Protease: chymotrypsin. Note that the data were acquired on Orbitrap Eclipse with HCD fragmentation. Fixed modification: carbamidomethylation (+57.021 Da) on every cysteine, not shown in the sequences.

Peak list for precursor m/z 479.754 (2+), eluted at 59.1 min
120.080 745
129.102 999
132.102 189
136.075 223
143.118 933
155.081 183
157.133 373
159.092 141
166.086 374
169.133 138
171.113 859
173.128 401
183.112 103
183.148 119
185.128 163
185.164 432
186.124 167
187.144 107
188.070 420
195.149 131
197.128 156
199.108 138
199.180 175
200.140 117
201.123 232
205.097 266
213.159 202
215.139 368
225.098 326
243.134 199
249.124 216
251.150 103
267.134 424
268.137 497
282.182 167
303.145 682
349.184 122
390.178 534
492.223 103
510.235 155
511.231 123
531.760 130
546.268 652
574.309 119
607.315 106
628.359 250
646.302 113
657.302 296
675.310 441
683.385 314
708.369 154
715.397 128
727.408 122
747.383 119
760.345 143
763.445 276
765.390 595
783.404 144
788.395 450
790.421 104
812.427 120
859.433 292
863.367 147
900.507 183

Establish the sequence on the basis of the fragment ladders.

The precursor at m/z 479.754, charge 2+, has a neutral mass of 957.493 Da.

y series read C-terminus first; origin at water plus a proton (19.018):
y1 166.086: +147.068 = F
y2 303.145: +137.059 = H
y3 390.178: +87.033 = S
y? 546.268: +156.090 = perhaps R, or G + V (order unknown)
y? 675.310: +129.042 = E
y? 788.395: +113.085 = L/I
y? 859.433: +71.038 = A
Whole peptide (MH+) minus the last y ion: 99.07 = V

These steps get as far as VALE[156.090]SHF, leaving the gaps open. I and L are not distinguished.

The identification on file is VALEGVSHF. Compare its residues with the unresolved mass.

156.090 Da is GV, whose residues add up to 156.090.
The peptide's calculated mass is 957.492 Da.

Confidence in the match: 99%
Peak assignments:
| m/z | ion |
|---|---|
| 143.12 | a2 |
| 171.11 | b2 |
| 120.08 | imm. F |
| 303.15 | y2 |
| 546.27 | y5 |
| 390.18 | y3 |
| 788.40 | y7 |
| 675.31 | y6 |
| 166.09 | y1 |
| 657.30 | y6-H2O |
| 859.43 | y8 |